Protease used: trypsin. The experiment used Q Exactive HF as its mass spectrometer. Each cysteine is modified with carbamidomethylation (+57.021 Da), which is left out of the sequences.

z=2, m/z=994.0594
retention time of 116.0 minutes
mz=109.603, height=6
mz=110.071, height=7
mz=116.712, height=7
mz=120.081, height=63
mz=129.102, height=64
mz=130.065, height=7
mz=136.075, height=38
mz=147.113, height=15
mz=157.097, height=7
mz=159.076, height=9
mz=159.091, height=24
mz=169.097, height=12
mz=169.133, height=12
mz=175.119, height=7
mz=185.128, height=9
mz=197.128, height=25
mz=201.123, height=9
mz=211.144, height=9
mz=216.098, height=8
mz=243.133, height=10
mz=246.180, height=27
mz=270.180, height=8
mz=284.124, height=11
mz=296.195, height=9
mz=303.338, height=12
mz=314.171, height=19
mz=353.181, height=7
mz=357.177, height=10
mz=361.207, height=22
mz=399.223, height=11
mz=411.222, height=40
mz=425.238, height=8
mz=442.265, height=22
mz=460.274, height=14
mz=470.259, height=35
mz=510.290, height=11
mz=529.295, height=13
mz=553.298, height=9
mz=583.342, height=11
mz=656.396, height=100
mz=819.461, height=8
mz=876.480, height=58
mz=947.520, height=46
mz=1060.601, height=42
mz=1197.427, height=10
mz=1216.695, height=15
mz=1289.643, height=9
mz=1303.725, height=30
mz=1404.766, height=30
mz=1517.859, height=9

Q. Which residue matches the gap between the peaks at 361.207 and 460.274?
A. The separation is 99.067, consistent with valine (V) at residue mass 99.068.

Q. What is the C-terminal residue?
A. Lysine (K).

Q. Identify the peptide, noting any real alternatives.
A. GVIEALTSGVLAGYPVVDVK [99%]

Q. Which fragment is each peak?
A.
129.102 → a2
136.075 → Imm-Y
147.113 → y1
157.097 → b2
169.133 → internal PV-CO
185.128 → internal AL
197.128 → internal PV
243.133 → internal IE
246.180 → y2
270.180 → b3
296.195 → internal PVV
314.171 → internal IEA
361.207 → y3
399.223 → b4
411.222 → internal PVVD
442.265 → y4-H2O
460.274 → y4
470.259 → b5
510.290 → internal PVVDV
583.342 → b6
656.396 → y6
819.461 → y7
876.480 → y8
947.520 → y9
1060.601 → y10
1216.695 → y12
1303.725 → y13
1404.766 → y14
1517.859 → y15

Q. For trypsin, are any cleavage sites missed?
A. None.

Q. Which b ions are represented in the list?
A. b2, b3, b4, b5 and b6.